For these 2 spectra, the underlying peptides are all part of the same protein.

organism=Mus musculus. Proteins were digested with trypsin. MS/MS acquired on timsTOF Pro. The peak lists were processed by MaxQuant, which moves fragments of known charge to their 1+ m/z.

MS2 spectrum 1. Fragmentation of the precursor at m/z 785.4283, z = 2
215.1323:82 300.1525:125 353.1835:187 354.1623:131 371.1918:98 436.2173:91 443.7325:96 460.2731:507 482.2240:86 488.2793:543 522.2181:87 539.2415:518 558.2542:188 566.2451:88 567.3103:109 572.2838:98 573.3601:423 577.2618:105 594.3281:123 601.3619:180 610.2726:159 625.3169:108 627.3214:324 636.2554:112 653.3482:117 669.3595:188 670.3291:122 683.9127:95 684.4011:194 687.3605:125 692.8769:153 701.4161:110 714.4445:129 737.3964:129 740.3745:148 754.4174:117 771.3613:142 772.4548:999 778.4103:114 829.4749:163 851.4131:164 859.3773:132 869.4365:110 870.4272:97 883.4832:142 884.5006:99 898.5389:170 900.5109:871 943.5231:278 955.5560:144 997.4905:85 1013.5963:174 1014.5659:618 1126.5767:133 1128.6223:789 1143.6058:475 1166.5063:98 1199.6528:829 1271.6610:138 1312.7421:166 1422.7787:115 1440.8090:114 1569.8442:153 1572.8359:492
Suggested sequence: EQIADLQAQIAELK
Reliability: almost certain
Marked peaks: {"772.4548": "y7", "900.5109": "y8", "1199.6528": "y11", "1128.6223": "y10", "539.2415": "b5-18", "460.2731": "y4", "573.3601": "y5", "353.1835": "b3-18", "1013.5963": "y9", "1312.7421": "y12", "851.4131": "b8-18", "1569.8442": "prec", "883.4832": "y8-17", "354.1623": "b3-17", "300.1525": "int IAD", "1422.7787": "y13-18", "1440.8090": "y13", "701.4161": "y6", "869.4365": "b8", "371.1918": "b3", "997.4905": "b9"}

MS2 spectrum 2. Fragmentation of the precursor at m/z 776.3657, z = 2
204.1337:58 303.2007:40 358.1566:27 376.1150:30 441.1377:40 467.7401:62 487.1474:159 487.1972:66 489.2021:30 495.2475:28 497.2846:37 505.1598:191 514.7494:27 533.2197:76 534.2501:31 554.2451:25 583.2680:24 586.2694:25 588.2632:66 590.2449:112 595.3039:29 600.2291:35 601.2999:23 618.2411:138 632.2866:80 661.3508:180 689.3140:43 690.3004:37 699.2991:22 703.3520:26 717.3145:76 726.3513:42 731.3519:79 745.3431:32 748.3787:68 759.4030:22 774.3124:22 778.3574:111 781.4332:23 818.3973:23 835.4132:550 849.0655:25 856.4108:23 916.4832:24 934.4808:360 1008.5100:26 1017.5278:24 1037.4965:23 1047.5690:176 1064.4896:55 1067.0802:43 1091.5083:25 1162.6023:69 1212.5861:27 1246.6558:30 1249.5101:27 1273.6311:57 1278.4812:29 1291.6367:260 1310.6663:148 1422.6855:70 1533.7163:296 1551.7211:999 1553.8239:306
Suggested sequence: EMEDLVSSKDDVGK
Reliability: almost certain
Marked peaks: {"1551.7211": "prec", "835.4132": "y8", "934.4808": "y9", "1291.6367": "y12", "505.1598": "b4", "661.3508": "y6", "1047.5690": "y10", "487.1474": "b4-18", "618.2411": "b5", "590.2449": "a5", "731.3519": "y7-17", "717.3145": "b6", "1422.6855": "y13", "1162.6023": "y11", "748.3787": "y7", "467.7401": "y9^2", "204.1337": "y2", "1273.6311": "y12-18", "689.3140": "a6", "303.2007": "y3", "600.2291": "b5-18", "376.1150": "int MED", "489.2021": "int MEDL", "1249.5101": "b11", "916.4832": "y9-18", "818.3973": "y8-17", "699.2991": "b6-18"}

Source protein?
Myosin-11 (Myh11, O08638).